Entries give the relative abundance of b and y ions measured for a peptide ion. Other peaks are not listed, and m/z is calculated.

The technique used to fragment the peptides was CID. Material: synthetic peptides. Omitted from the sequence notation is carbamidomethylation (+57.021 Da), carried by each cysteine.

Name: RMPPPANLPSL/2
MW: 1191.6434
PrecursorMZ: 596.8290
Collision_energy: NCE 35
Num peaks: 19
219.134 40 y(2)
288.149 140 b(2)
316.187 669 y(3)
325.676 10 b(6)++
382.697 20 b(7)++
385.202 20 b(3)
429.271 60 y(4)
439.239 110 b(8)++
482.254 70 b(4)
487.766 150 b(9)++
531.282 400 b(10)++
543.314 30 y(5)
579.307 230 b(5)
650.344 40 b(6)
711.404 10 y(7)
764.387 90 b(7)
808.456 20 y(8)
877.471 999 b(8)
905.509 210 y(9)

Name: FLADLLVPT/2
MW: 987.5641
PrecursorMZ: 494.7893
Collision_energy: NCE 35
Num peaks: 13
217.118 659 y(2)
261.160 20 b(2)
316.187 559 y(3)
332.197 30 b(3)
429.271 40 y(4)
447.224 20 b(4)
542.355 30 y(5)
560.308 30 b(5)
657.382 20 y(6)
673.392 989 b(6)
728.419 30 y(7)
772.460 999 b(7)
869.513 20 b(8)

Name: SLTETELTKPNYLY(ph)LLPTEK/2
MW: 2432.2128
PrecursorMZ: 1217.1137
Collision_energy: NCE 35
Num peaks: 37
377.203 20 y(3)
474.256 669 y(4)
532.261 20 b(5)
587.340 170 y(5)
607.817 50 b(11)++
661.304 60 b(6)
700.424 60 y(6)
715.852 10 y(11)++
774.388 40 b(7)
779.899 40 y(12)++
875.436 150 b(8)
886.965 60 y(14)++
923.947 30 b(15)++
943.454 110 y(7)
951.487 20 y(15)++
980.489 10 b(16)++
1002.010 140 y(16)++
1003.531 60 b(9)
1029.016 10 b(17)++
1056.538 50 y(8)
1066.532 40 y(17)++
1079.540 20 b(18)++
1100.583 60 b(10)
1117.056 40 y(18)++
1144.061 10 b(19)++
1173.598 80 y(19)++
1219.601 10 y(9)
1333.644 100 y(10)
1377.690 30 b(12)
1430.697 999 y(11)
1490.774 10 b(13)
1558.792 170 y(12)
1659.839 120 y(13)
1733.803 60 b(14)
1772.923 60 y(14)
1846.887 60 b(15)
1959.971 539 b(16)

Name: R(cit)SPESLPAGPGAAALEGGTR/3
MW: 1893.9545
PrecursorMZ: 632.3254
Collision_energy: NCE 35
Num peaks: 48
245.124 40 b(2)
276.167 90 y(2)
316.672 30 y(6)++
333.188 130 y(3)
336.172 10 b(6)++
352.190 10 y(7)++
384.698 50 b(7)++
387.709 20 y(8)++
390.210 999 y(4)
420.217 30 b(8)++
423.227 20 y(9)++
448.727 60 b(9)++
471.220 50 b(4)
497.254 20 b(10)++
500.265 250 y(11)++
519.252 380 y(5)
525.764 60 b(11)++
528.775 140 y(12)++
558.252 70 b(5)
561.283 270 b(12)++
564.294 40 y(13)++
596.801 320 b(13)++
612.820 679 y(14)++
669.362 40 y(15)++
671.336 579 b(6)
688.862 310 b(15)++
703.373 260 y(7)
712.878 30 y(16)++
753.383 270 b(16)++
768.389 30 b(7)
774.410 200 y(8)
777.400 20 y(17)++
781.894 140 b(17)++
810.405 150 b(18)++
825.926 90 y(18)++
839.426 170 b(8)
845.448 40 y(9)
860.929 50 b(19)++
869.442 40 y(19)++
896.447 140 b(9)
902.469 10 y(10)
993.500 10 b(10)
999.522 60 y(11)
1050.521 30 b(11)
1056.543 20 y(12)
1121.559 30 b(12)
1192.596 20 b(13)
1263.633 20 b(14)

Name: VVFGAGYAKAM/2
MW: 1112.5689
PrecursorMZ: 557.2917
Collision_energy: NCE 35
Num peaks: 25
199.144 220 b(2)
221.095 290 y(2)
292.149 10 y(5)++
346.213 130 b(3)
349.190 180 y(3)
356.178 20 y(7)++
384.689 40 y(8)++
403.234 70 b(4)
420.228 260 y(4)
447.248 180 b(9)++
458.223 999 y(9)++
474.271 380 b(5)
482.766 200 b(10)++
507.758 160 y(10)++
531.293 270 b(6)
583.291 160 y(5)
640.312 589 y(6)
694.356 170 b(7)
711.349 160 y(7)
765.393 240 b(8)
768.371 350 y(8)
893.488 390 b(9)
915.439 719 y(9)
964.525 320 b(10)
1014.508 30 y(10)

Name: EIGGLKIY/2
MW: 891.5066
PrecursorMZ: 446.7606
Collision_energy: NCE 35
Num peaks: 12
182.081 999 y(1)
243.134 151 b(2)
295.165 151 y(2)
325.697 132 y(6)++
382.239 19 y(7)++
423.260 980 y(3)
470.261 19 b(5)
536.344 94 y(4)
593.366 38 y(5)
598.356 19 b(6)
650.387 603 y(6)
711.440 132 b(7)

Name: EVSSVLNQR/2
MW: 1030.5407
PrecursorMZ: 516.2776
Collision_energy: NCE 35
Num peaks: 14
175.119 30 y(1)
229.118 80 b(2)
303.178 150 y(2)
316.150 20 b(3)
358.706 30 y(6)++
402.222 270 y(7)++
417.220 569 y(3)
502.251 110 b(5)
530.305 999 y(4)
615.335 70 b(6)
629.373 170 y(5)
716.405 120 y(6)
729.378 10 b(7)
803.437 350 y(7)

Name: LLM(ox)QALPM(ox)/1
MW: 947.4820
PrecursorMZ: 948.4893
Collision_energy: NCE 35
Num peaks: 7
376.190 10 y(3)
502.269 10 b(4)
573.307 110 b(5)
575.286 30 y(5)
686.391 999 b(6)
722.321 20 y(6)
783.443 20 b(7)

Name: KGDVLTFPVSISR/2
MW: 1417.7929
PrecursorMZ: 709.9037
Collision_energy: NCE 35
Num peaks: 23
262.151 20 y(2)
301.151 100 b(3)
375.235 20 y(3)
400.219 90 b(4)
462.267 70 y(4)
513.303 190 b(5)
561.336 30 y(5)
579.332 30 b(11)++
614.351 130 b(6)
617.346 10 y(11)++
645.856 20 y(12)++
658.388 869 y(6)
761.419 290 b(7)
805.457 609 y(7)
906.504 999 y(8)
957.540 50 b(9)
1019.588 589 y(9)
1044.572 30 b(10)
1118.657 210 y(10)
1157.656 30 b(11)
1233.684 80 y(11)
1244.688 30 b(12)
1290.705 250 y(12)

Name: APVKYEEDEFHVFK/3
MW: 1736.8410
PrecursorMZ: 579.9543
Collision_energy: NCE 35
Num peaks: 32
169.097 33 b(2)
265.658 67 y(4)++
268.166 67 b(3)
294.181 300 y(2)
339.192 167 y(5)++
393.250 233 y(3)
396.261 167 b(4)
403.713 167 y(6)++
409.208 33 b(7)++
461.227 366 y(7)++
466.722 233 b(8)++
525.748 167 y(8)++
530.309 400 y(4)
531.243 300 b(9)++
559.324 67 b(5)
671.801 433 y(10)++
673.307 366 b(11)++
677.377 333 y(5)
688.366 200 b(6)
722.841 266 b(12)++
735.849 633 y(11)++
785.383 999 y(12)++
796.375 500 b(13)++
806.420 167 y(6)
817.409 200 b(7)
833.909 400 y(13)++
921.446 167 y(7)
932.436 233 b(8)
1050.489 67 y(8)
1061.479 133 b(9)
1208.547 33 b(10)
1342.595 67 y(10)

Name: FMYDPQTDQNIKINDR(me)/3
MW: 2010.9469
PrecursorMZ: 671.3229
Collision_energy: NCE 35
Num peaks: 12
279.116 70 b(2)
442.180 20 b(3)
507.788 10 y(8)++
557.206 80 b(4)
565.302 20 y(9)++
615.826 20 y(10)++
654.259 10 b(5)
659.383 20 y(5)
728.381 290 y(12)++
785.895 100 y(13)++
867.426 999 y(14)++
932.947 40 y(15)++

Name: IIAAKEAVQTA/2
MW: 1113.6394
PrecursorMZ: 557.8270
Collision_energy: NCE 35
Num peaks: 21
191.103 140 y(2)
227.175 281 b(2)
298.213 109 b(3)
319.161 219 y(3)
369.250 109 b(4)
409.224 62 y(8)++
418.230 203 y(4)
444.743 140 y(9)++
462.779 156 b(9)++
489.267 47 y(5)
497.345 78 b(5)
501.285 140 y(10)++
513.303 734 b(10)++
618.309 47 y(6)
626.387 62 b(6)
697.424 484 b(7)
746.404 109 y(7)
796.493 640 b(8)
817.441 125 y(8)
888.479 999 y(9)
924.551 562 b(9)

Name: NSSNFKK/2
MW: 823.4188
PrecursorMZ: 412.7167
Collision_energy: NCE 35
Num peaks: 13
147.113 180 y(1)
202.082 340 b(2)
268.663 10 y(4)++
275.208 40 y(2)
289.114 20 b(3)
312.179 60 y(5)++
355.695 669 y(6)++
422.276 50 y(3)
536.319 230 y(4)
550.226 190 b(5)
623.351 999 y(5)
678.321 100 b(6)
710.383 310 y(6)